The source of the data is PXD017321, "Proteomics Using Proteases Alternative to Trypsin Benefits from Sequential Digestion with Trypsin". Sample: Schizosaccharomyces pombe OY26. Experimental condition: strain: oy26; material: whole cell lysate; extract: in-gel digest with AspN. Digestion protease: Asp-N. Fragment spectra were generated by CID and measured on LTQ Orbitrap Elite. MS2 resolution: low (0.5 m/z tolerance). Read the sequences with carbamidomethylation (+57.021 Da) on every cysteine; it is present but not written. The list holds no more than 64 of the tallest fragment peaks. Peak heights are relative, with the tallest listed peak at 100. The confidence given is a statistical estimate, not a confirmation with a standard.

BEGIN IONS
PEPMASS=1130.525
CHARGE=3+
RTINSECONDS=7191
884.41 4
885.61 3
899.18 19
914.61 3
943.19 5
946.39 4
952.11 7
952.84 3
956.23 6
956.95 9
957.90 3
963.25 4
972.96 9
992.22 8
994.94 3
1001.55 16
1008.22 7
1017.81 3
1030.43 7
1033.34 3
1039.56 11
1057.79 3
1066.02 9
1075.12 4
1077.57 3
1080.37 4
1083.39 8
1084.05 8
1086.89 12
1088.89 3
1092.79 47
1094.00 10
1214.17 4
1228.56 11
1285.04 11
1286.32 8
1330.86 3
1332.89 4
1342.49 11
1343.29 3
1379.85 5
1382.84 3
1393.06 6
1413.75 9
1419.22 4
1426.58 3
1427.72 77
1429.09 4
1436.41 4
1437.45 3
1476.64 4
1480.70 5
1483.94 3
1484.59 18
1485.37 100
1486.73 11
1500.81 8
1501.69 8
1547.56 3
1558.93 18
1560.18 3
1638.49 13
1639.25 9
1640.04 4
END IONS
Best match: DCFPSTLNYYAFPKSVCTSVNEIICHGIP, tentative, 60%
Peak labels: 956.23 [y17 2+] | 1228.56 [y21 2+] | 1285.04 [y22 2+] | 1484.59 [y26 2+ or b25 2+]